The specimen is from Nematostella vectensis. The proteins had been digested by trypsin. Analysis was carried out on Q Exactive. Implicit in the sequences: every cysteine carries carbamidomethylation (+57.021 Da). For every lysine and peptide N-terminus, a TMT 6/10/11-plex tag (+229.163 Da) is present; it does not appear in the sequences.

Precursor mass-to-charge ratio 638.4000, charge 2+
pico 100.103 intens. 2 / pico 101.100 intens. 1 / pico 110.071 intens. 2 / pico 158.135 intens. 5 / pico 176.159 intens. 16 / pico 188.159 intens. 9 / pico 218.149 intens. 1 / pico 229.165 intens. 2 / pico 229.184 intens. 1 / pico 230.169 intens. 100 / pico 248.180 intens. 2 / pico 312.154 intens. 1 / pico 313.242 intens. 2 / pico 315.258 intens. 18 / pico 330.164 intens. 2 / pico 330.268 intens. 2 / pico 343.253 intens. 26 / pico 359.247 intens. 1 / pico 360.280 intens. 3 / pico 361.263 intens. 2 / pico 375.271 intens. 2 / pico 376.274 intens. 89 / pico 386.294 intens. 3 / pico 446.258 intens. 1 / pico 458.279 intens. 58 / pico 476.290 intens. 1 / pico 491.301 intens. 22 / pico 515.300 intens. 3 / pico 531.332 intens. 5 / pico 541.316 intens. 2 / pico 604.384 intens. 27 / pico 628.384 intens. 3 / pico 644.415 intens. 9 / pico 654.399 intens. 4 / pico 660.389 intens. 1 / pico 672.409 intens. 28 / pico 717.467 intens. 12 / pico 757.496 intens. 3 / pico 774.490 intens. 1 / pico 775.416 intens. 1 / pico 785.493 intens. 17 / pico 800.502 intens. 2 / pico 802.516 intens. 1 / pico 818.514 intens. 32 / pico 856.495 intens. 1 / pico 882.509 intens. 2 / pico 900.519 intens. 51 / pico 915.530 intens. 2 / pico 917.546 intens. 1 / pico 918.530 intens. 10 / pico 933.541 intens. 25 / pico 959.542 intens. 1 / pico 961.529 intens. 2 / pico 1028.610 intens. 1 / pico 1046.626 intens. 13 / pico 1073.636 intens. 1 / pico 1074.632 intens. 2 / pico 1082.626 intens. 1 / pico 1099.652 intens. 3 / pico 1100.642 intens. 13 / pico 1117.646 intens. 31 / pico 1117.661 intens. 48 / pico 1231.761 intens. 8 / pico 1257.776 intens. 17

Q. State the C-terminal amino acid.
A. That is lysine (K).

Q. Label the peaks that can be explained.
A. tag ion = 230.169, DTI-H2O internal = 312.154, a1 = 315.258, DTI internal = 330.164, b1 = 343.253, y1-NH3 = 359.247, y1 = 376.274, b2 = 458.279, y2 = 491.301, a3 = 531.332, b3-H2O = 541.316, y3 = 604.384, a4 = 644.415, b4-H2O = 654.399, b4 = 672.409, y4 = 717.467, a5 = 757.496, b5 = 785.493, y5-H2O = 800.502, y5 = 818.514, b6-H2O = 882.509, b6 = 900.519, y6-H2O = 915.530, y6 = 933.541

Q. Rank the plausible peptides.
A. {"LDTILDK": 0.95}

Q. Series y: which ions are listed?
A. y1, y2, y3, y4, y5 and y6.

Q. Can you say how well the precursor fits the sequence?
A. The error is +0.2 ppm relative to the theoretical m/z of 638.3999.